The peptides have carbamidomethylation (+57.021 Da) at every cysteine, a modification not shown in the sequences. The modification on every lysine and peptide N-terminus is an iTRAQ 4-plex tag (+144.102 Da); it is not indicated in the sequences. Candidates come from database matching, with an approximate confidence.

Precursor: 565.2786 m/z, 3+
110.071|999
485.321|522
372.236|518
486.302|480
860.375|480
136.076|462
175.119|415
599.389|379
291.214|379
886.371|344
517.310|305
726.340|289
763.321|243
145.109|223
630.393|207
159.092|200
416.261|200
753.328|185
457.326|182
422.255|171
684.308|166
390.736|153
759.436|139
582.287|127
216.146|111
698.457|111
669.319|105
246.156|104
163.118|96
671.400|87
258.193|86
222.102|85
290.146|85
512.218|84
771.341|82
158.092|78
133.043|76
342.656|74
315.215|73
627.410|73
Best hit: AVGIWHCGSCMK
P(correct): 0.99
Molecular formula: C67[13C]6H116N20[15N]2O18S3
Explained intensity: 49%
Bond coverage: 11 of 11
Organism: Mus musculus
Order not shown by the fragments: none
Annotation:
y1	291.214
y2	422.255
y3	582.287
y4	669.319
y5	726.340
y6	886.371
y7 2+	512.218
b1	216.146
b2	315.215
b3	372.236
b4	485.321
b5	671.400
a4	457.326
imm H	110.071
imm C(cam)	133.043
imm W	159.092
cleaved tag	145.109

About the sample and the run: Sample source (organism): Mus musculus. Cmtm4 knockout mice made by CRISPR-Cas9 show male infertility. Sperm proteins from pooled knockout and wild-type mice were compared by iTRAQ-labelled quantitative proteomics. Experimental condition: material: sperm; itraq mix: Cmtm4 knockout and wild type. The digesting enzyme was trypsin. Measured on Q Exactive.